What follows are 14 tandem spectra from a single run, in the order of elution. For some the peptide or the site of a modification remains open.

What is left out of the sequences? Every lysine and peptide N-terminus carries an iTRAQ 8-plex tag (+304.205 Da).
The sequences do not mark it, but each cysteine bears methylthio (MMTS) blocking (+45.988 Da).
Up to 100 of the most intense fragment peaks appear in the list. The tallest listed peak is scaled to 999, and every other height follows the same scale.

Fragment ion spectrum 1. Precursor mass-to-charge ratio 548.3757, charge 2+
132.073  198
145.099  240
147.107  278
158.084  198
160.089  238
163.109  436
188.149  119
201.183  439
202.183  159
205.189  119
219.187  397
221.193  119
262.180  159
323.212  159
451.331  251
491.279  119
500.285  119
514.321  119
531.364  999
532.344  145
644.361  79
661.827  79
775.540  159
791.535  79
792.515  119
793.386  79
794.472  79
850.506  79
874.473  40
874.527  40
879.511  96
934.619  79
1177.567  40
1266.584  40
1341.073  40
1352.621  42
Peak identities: -
Proposed sequence: no peptide assigned
Observed mass: 1094.737 Da

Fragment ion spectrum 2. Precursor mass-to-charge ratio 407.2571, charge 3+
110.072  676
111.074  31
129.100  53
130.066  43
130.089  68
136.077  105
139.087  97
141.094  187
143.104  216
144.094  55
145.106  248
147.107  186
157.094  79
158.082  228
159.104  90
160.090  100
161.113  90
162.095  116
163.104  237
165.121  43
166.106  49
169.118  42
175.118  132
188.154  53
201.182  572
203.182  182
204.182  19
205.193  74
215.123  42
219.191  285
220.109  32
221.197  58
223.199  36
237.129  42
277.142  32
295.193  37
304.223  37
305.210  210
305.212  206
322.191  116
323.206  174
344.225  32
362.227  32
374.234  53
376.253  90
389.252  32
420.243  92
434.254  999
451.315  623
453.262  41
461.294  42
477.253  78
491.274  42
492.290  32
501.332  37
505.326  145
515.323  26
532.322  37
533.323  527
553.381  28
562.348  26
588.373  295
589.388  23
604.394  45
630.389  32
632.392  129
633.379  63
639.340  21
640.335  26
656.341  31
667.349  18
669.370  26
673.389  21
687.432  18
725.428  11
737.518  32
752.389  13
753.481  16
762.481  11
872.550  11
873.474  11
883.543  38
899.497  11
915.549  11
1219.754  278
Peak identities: -
Proposed sequence: unassigned
Observed mass: 1218.749 Da

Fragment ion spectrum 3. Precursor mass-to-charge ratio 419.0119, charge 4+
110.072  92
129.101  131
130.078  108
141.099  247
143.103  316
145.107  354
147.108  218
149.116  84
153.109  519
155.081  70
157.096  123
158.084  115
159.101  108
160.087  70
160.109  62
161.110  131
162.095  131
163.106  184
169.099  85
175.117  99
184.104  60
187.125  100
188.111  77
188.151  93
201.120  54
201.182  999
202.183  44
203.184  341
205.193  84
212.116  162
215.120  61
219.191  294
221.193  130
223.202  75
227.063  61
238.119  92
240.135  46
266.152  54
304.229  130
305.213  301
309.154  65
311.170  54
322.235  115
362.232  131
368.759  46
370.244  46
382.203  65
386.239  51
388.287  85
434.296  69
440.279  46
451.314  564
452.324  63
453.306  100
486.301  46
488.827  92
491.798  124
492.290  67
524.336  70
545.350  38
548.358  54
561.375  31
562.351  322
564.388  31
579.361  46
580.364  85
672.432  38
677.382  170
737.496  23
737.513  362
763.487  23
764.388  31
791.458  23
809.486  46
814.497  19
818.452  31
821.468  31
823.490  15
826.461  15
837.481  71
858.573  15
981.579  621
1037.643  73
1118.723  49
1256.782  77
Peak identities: -
Proposed sequence: no confident match
Observed mass: 1672.018 Da

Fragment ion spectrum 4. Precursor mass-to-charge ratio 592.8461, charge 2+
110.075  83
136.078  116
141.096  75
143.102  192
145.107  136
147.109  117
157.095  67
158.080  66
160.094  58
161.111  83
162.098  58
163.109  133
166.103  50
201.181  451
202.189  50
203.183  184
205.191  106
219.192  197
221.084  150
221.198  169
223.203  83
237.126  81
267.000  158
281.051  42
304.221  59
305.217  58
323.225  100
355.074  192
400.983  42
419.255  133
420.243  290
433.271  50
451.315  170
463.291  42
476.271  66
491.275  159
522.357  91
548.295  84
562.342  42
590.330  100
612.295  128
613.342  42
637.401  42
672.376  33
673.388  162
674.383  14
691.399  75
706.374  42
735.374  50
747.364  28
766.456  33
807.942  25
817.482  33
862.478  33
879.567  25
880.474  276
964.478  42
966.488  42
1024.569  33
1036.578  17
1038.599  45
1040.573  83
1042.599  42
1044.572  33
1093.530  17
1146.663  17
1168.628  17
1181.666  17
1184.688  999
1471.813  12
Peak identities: 451.32 y1, 419.26 b1, 476.27 b2, 590.33 b4, 691.40 y5-H2O, 1184.69 precursor
Proposed sequence: NGGGSGK, long shot
Observed mass: 1183.678 Da

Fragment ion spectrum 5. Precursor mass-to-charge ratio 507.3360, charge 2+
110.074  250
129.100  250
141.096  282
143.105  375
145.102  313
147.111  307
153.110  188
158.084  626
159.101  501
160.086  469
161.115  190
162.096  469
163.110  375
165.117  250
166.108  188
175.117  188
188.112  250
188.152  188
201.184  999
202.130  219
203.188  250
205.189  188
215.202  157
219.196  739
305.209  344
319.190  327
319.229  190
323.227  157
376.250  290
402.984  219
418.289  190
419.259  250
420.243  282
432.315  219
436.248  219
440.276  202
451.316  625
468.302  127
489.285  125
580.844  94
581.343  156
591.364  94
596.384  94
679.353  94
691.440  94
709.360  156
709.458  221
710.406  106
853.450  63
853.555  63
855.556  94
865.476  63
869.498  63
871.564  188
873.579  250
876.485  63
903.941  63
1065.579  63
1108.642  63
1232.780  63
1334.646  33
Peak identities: -
Proposed sequence: no reliable match
Observed mass: 1012.657 Da

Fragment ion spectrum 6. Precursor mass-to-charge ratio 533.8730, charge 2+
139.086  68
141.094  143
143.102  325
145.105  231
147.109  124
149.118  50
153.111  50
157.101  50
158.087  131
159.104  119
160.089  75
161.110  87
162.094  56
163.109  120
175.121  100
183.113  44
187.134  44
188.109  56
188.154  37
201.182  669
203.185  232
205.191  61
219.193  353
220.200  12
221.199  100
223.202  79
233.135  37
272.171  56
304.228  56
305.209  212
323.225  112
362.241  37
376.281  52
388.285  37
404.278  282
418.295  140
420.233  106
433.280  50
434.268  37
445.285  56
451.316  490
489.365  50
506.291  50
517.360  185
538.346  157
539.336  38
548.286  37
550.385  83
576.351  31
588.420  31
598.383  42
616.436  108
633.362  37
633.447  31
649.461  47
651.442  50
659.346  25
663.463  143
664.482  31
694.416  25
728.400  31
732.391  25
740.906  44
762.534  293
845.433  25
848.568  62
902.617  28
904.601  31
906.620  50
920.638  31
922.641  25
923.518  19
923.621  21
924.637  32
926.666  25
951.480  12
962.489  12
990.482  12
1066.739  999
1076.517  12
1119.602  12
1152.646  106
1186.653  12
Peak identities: -
Proposed sequence: not identified
Observed mass: 1065.731 Da

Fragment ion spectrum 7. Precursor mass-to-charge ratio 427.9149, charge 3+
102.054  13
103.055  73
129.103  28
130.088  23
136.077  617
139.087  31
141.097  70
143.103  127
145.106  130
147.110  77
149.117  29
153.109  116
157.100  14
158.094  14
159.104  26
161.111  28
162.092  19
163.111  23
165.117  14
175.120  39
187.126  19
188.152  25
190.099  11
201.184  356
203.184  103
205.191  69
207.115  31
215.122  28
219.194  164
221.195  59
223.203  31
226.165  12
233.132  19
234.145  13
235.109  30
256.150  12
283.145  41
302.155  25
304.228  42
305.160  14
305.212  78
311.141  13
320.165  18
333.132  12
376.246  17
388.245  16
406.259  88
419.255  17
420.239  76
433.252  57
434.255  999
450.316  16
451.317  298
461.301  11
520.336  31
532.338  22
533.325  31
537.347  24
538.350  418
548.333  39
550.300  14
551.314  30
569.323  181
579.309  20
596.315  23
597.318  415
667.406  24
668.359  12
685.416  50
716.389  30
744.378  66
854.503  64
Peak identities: -
Proposed sequence: unknown
Observed mass: 1280.723 Da

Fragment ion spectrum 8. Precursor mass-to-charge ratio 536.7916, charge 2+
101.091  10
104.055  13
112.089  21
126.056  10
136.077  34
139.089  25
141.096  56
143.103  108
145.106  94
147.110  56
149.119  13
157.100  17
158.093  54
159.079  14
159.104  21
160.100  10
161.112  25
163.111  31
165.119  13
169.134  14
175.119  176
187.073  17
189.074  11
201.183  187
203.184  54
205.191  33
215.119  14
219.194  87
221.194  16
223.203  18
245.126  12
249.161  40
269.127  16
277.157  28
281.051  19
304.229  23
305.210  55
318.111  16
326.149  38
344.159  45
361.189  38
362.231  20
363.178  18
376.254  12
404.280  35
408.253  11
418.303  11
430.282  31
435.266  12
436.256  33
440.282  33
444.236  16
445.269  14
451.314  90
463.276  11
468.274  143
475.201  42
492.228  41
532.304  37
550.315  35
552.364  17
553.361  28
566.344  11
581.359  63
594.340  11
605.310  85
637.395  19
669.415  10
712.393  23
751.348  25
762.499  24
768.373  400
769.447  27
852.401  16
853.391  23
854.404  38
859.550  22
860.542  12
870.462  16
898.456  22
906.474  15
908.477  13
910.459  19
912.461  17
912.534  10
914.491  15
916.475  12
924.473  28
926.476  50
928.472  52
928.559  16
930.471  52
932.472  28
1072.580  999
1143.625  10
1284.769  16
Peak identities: -
Proposed sequence: no peptide assigned
Observed mass: 1071.569 Da

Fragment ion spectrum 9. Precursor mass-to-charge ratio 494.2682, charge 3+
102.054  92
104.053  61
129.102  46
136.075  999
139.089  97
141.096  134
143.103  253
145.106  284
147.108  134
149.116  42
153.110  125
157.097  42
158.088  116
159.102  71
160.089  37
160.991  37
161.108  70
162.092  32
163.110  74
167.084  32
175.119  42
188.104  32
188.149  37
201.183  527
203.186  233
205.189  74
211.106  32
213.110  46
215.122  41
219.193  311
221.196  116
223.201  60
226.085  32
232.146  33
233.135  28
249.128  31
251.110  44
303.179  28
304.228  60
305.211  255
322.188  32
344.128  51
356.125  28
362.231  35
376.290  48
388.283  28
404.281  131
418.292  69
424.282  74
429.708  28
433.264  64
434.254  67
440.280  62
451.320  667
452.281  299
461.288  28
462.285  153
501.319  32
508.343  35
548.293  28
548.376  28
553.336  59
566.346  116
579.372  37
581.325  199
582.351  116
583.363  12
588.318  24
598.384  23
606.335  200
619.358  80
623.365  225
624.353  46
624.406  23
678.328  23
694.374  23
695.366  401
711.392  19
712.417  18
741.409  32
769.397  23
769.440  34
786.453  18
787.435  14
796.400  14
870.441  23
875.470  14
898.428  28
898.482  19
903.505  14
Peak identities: 451.32 y1, 566.35 y2, 623.37 y3, 452.28 b1, 581.33 b2, 695.37 b3, 606.34 y3-NH3, 303.18 y3-H2O++, 769.40 y4-NH3, 898.43 b5-NH3, 424.28 a1, 102.05 immonium E, 136.08 immonium Y, 305.21 intact tag
Proposed sequence: FENYGDK, likely
Observed mass: 1479.783 Da

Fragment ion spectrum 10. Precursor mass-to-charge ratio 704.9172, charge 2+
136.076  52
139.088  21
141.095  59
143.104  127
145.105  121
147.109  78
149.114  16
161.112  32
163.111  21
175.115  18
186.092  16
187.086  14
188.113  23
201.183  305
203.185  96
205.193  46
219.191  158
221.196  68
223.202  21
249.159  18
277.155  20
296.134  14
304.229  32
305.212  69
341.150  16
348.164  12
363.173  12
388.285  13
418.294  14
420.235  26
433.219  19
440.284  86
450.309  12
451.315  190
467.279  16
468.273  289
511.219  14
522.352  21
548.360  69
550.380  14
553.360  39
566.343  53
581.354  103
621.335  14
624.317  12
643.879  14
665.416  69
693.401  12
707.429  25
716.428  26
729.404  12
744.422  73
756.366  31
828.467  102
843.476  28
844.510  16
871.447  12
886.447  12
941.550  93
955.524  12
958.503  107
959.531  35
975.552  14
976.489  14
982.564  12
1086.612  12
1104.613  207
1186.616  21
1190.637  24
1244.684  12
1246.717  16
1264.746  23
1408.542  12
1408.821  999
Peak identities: -
Proposed sequence: none found
Observed mass: 1407.820 Da

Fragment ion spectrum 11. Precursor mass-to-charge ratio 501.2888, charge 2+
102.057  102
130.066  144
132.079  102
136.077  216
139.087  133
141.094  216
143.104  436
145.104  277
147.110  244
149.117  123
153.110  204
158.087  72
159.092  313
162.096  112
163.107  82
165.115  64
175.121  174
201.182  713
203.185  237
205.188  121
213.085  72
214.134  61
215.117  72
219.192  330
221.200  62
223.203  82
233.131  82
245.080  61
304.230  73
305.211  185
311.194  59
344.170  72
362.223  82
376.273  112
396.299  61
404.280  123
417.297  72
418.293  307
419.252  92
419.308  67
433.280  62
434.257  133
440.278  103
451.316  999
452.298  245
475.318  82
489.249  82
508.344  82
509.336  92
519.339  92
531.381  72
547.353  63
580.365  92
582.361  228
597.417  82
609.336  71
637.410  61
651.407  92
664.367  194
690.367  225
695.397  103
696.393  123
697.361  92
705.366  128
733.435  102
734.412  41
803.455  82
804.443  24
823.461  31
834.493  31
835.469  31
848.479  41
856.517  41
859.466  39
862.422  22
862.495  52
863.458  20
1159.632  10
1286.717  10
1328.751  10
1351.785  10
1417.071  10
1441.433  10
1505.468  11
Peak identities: -
Proposed sequence: no reliable match
Observed mass: 1000.563 Da

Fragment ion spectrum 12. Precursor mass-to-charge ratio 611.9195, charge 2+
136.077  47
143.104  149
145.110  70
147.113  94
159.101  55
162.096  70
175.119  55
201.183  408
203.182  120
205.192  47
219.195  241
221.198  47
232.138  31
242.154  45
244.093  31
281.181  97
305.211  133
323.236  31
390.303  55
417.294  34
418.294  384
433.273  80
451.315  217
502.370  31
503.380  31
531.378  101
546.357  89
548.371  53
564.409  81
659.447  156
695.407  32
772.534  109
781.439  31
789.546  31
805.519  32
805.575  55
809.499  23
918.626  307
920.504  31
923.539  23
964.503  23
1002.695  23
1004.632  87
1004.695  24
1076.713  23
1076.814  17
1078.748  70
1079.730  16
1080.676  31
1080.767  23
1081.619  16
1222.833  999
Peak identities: -
Proposed sequence: unassigned
Observed mass: 1221.824 Da

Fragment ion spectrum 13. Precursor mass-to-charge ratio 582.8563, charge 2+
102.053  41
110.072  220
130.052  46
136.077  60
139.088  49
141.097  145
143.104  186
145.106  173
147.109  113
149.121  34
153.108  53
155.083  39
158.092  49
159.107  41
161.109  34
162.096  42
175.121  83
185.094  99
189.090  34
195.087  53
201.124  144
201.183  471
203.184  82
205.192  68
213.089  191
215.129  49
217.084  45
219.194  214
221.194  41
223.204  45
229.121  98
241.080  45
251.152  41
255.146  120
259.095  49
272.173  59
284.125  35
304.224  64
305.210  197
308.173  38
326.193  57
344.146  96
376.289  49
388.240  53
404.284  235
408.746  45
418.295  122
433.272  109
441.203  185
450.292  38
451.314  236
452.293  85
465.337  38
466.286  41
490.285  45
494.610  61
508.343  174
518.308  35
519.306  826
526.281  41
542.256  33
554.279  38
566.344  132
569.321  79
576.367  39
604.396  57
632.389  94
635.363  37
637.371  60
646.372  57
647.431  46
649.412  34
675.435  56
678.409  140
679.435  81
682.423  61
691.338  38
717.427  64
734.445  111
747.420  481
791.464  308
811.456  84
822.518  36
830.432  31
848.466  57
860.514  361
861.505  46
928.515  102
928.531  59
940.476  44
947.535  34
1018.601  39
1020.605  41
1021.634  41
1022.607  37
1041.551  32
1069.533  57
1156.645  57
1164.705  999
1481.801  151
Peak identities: -
Proposed sequence: unassigned
Observed mass: 1163.698 Da

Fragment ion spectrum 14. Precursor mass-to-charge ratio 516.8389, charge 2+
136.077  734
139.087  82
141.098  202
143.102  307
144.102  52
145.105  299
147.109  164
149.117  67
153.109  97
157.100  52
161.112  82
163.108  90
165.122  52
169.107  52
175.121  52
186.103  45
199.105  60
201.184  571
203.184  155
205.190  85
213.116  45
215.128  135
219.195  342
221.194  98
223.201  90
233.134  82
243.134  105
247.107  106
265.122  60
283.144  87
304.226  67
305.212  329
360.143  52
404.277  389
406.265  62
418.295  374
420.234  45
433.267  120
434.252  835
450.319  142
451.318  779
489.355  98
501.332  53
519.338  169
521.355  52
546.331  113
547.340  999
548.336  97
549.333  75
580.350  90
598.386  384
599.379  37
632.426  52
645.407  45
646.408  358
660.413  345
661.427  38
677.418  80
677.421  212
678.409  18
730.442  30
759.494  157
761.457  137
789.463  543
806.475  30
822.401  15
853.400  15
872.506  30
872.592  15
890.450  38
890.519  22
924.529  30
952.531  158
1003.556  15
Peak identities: -
Proposed sequence: none found
Observed mass: 1031.663 Da

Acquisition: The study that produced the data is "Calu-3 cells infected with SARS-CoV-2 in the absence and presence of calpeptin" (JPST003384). The specimen is from Homo sapiens. Protease used: trypsin. Acquisition was done on TripleTOF 5600.